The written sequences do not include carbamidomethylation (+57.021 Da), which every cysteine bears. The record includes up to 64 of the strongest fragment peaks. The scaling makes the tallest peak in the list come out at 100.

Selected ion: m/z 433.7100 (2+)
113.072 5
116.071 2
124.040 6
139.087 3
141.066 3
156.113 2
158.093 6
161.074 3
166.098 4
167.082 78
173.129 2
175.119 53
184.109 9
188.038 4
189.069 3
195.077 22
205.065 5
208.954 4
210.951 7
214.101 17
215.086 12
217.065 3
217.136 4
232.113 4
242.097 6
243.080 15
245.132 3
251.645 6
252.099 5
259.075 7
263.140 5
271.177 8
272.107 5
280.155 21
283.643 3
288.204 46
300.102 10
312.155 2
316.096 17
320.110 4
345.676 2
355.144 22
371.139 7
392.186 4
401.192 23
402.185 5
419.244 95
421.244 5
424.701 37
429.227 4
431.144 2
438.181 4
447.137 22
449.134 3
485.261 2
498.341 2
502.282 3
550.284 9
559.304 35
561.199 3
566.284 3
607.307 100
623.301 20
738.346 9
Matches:
  QMGMMLR: very likely, 90%
Calculated monoisotopic mass: 865.3972 Da
Error: +9.5 ppm
Intensity explained: 50%
Bonds covered: 6 of 6
From protein: Dual specificity calcium/calmodulin-dependent 3',5'-cyclic nucleotide phosphodiesterase 1C (PDE1C, Q14123)
Order taken from the database: none
Ion assignments: 158.09 [y1-NH3], 161.07 [internal MG-CO], 175.12 [y1], 189.07 [internal MG], 217.14 [internal ML-CO], 232.11 [a2], 242.10 [b2-H2O], 243.08 [b2-NH3], 245.13 [internal ML], 271.18 [y2-NH3], 288.20 [y2], 300.10 [b3-NH3], 320.11 [internal MGM], 419.24 [y3], 424.70 [p-H2O 2+], 431.14 [b4-NH3], 550.28 [y4], 561.20 [b5-H2O], 607.31 [y5], 738.35 [y6]

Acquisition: Source organism: Homo sapiens. The sample was digested using trypsin. The data were collected using HCD fragmentation.